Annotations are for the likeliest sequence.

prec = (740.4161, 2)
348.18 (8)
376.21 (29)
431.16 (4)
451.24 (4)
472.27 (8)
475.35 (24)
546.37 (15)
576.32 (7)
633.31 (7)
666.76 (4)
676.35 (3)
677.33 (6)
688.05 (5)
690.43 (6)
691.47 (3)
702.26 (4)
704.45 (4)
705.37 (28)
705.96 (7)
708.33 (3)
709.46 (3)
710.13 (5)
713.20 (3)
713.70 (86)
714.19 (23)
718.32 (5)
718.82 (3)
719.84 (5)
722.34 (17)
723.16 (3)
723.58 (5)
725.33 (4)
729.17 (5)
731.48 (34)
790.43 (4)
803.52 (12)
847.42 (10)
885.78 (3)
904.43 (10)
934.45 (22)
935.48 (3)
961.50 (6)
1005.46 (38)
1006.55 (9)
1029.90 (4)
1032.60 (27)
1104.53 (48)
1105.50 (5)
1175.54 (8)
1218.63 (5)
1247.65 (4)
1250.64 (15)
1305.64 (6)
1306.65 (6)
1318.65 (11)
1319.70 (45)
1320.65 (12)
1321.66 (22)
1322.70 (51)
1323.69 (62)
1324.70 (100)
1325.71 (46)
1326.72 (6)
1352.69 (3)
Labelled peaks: y5 (576.32), y6 (677.33), y7 (790.43), y8 (847.42), y9 (934.45), y10 (1005.46), y11 (1104.53), b1 (376.21), b2 (475.35), b3 (546.37), b4 (633.31), b5 (690.43), b6 (803.52), b7 (904.43), b8 (961.50), b9 (1032.60), b10 (1218.63), b11 (1305.64), y3-NH3 (431.16), a1 (348.18), precursor-H2O++ (731.48), b5 iso1 (691.47), y9 iso1 (935.48), y10 iso1 (1006.55), y11 iso1 (1105.50)
Ranking:
#1 (tmtpro)-AVASGLTGAWSR | 99%
Modifications: a TMTpro tag on the N-terminus
Elemental formula: C59[13C]7H107N17[15N]2O19
Calculated monoisotopic mass: 1478.8166 Da
Precursor mass error: +0.7 ppm
Bonds covered: 11 of 11
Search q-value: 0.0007
Order not fixed by the main ion series: none

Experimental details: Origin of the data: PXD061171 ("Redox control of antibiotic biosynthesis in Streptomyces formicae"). The sample was obtained from Streptomyces formicae. The sample: material: whole-cell biomass; medium: SFM agar; time: 5 days growth. The enzyme used for digestion was trypsin. Acquired on Orbitrap Eclipse with CID. Fragments were measured at unit resolution, so match them within 0.5 m/z.